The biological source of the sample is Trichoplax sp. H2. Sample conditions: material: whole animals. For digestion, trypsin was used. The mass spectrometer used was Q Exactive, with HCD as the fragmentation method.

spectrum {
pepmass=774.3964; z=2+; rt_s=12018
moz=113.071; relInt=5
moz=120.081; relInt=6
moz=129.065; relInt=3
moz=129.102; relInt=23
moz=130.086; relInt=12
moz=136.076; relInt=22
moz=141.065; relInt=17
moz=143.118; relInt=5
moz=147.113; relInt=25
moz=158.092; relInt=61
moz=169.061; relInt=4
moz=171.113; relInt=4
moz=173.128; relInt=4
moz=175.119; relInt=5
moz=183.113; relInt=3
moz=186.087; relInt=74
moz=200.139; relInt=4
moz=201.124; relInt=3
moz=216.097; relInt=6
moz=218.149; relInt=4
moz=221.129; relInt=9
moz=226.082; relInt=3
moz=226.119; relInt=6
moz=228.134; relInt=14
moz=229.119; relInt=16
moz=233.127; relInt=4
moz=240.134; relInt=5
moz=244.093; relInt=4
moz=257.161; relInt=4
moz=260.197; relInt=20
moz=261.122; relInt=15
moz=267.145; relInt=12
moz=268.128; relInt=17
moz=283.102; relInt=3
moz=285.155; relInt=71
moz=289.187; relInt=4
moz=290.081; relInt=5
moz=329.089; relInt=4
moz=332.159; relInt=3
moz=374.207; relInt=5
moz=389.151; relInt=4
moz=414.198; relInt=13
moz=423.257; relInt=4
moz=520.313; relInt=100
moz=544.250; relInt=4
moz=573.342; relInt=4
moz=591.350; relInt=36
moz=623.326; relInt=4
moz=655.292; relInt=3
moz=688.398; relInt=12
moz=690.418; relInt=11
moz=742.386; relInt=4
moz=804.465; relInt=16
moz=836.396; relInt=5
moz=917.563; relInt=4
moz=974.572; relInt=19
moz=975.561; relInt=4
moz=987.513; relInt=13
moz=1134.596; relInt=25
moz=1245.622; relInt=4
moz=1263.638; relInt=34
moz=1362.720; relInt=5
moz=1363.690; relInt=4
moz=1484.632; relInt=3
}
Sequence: NAVEC(cam)GLNVAPYIK
Confidence in the match: 99%
Modifications: carbamidomethylation on C5
Elemental formula: C68H110N18O21S
Calculated monoisotopic mass: 1546.7814 Da
Precursor error: -2.0 ppm
Explained intensity: 82%
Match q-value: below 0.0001
Protein match: Cytoplasmic aconitate hydratase (TRIADDRAFT_63287, B3RTH5)
Residues: 455-468
Neutral mass: 1546.778 Da
Order not fixed by the main ion series: N1-A2, G6-L7
Fragment assignments:
129.102	y1-H2O
130.086	y1-NH3
136.076	imm(Y)
143.118	int AV-CO
147.113	y1
158.092	a2
169.061	b2-NH3
171.113	int AV
186.087	b2
200.139	int LN-CO
201.124	int VE-CO
228.134	int LN
229.119	int VE
233.127	int PY-CO
257.161	a3
260.197	y2
261.122	int PY
267.145	b3-H2O
268.128	b3-NH3
285.155	b3
290.081	int EC(cam)
332.159	int APY
374.207	int PYI
389.151	int VEC(cam)
414.198	b4
423.257	y3
520.313	y4
591.350	y5
690.418	y6
804.465	y7
974.572	y9
1134.596	y10
1245.622	y11-H2O
1263.638	y11
1362.720	y12